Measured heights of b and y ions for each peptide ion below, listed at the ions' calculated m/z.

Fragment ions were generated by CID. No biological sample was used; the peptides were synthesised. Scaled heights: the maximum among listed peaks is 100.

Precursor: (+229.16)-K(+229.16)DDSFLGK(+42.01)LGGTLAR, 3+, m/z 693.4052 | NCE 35
230.648	3	y4^2
294.218	2	b1^2
351.731	30	b2^2
359.240	1	y3
409.245	100	b3^2
429.264	1	y8^2
452.761	12	b4^2
460.288	1	y4
517.309	10	y5
526.295	37	b5^2
574.331	47	y6
582.837	26	b6^2
587.428	1	b1
611.348	10	b7^2
687.415	10	y7
688.880	2	y13^2
696.400	25	b8^2
702.455	2	b2
752.942	37	b9^2
781.453	6	b10^2
809.964	7	b11^2
817.482	4	b3
857.520	8	y8
860.488	4	b12^2
904.514	2	b4
914.542	39	y9
917.030	7	b13^2
952.548	12	b14^2
1027.626	10	y10
1051.582	4	b5
1164.667	3	b6
1174.694	3	y11
1221.688	3	b7
1261.726	24	y12
1376.753	7	y13

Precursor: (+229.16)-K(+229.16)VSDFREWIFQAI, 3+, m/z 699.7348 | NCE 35
294.218	3	b1^2
343.752	6	b2^2
387.268	3	b3^2
444.781	50	b4^2
531.790	11	y8^2
587.428	14	b1
591.350	8	y5
596.366	8	b6^2
605.324	6	y9^2
660.887	19	b7^2
662.838	6	y10^2
686.497	8	b2
753.927	22	b8^2
810.469	58	b9^2
884.003	69	b10^2
888.555	22	b4
906.472	6	y7
948.033	100	b11^2
983.551	42	b12^2
1209.641	17	y9

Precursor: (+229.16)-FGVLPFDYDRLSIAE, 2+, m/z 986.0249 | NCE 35
377.239	13	b1
434.260	33	b2
532.298	6	y5
533.328	73	b3
541.262	2	y9^2
646.413	77	b4
688.399	59	y6
720.380	16	b10^2
743.465	2	b5
776.922	7	b11^2
797.909	1	y14^2
803.426	8	y7
820.438	22	b12^2
876.980	27	b13^2
890.534	9	b6
912.498	20	b14^2
966.489	83	y8
1005.561	95	b7
1081.516	7	y9
1168.624	6	b8
1228.584	4	y10
1283.651	38	b9
1325.637	100	y11
1438.721	29	y12
1439.752	21	b10
1537.790	4	y13
1594.811	17	y14

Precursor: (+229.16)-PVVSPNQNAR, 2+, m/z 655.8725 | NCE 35
246.156	2	y2
327.223	2	b1
360.199	2	y3
393.696	3	y7^2
426.291	82	b2
488.258	4	y4
525.360	87	b3
602.300	6	y5
612.392	100	b4
699.353	50	y6
709.445	2	b5
786.385	89	y7
823.488	15	b6
885.454	75	y8
951.546	16	b7
984.522	18	y9
1065.589	11	b8
1136.626	19	b9

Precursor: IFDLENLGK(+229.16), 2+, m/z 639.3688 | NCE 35
261.160	3	b2
376.187	24	b3
433.297	100	y2
451.779	1	y6^2
489.271	6	b4
509.293	4	y7^2
546.381	17	y3
618.313	20	b5
660.424	27	y4
732.356	8	b6
789.467	13	y5
845.440	31	b7
902.462	10	b8
1017.578	8	y7

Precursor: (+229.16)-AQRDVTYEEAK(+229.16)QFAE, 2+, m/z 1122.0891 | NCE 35
429.266	6	b2
526.285	2	y7^2
532.290	2	b7^2
585.367	11	b3
596.812	1	b8^2
661.333	2	b9^2
672.338	2	y9^2
696.852	2	b10^2
700.394	45	b4
772.396	1	y11^2
799.462	9	b5
829.909	1	y12^2
851.482	15	y5
875.480	71	b11^2
900.510	9	b6
907.960	4	y13^2
922.520	45	y6
939.510	100	b12^2
971.989	5	y14^2
1013.044	92	b13^2
1048.562	99	b14^2
1051.562	34	y7
1063.573	16	b7
1180.605	13	y8
1192.616	34	b8
1321.659	45	b9
1343.668	9	y9
1392.696	12	b10
1444.716	10	y10
1543.784	29	y11
1658.811	14	y12
1749.954	3	b11
1814.912	1	y13

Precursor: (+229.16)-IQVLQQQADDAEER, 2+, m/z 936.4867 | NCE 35
304.162	30	y2
343.254	33	b1
433.204	3	y3
471.313	58	b2
504.241	100	y4
531.228	2	y9^2
570.381	54	b3
595.258	2	y10^2
619.268	100	y5
651.800	1	y11^2
683.465	53	b4
701.334	6	y12^2
734.295	16	y6
765.363	4	y13^2
805.332	28	y7
811.524	54	b5
939.582	11	b6
1061.449	20	y9
1067.641	31	b7
1138.678	16	b8
1189.508	25	y10
1253.705	88	b9
1302.592	66	y11
1368.732	98	b10
1401.661	32	y12
1439.769	9	b11
1529.719	49	y13
1568.812	40	b12
1697.854	37	b13

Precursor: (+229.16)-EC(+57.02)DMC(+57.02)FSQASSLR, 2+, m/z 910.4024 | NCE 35
288.203	1	y2
331.185	5	y6^2
359.213	10	b1
448.235	3	y8^2
462.267	4	y4
519.243	26	b2
528.251	1	y9^2
533.304	6	y5
634.270	100	b3
651.284	3	y11^2
661.363	6	y6
731.300	4	y12^2
748.395	14	y7
765.311	14	b4
895.463	15	y8
925.342	20	b5
1055.494	16	y9
1072.410	17	b6
1159.442	10	b7
1186.534	89	y10
1287.500	13	b8
1301.561	36	y11
1358.538	9	b9
1445.570	8	b10
1461.592	21	y12
1532.602	4	b11
1645.686	8	b12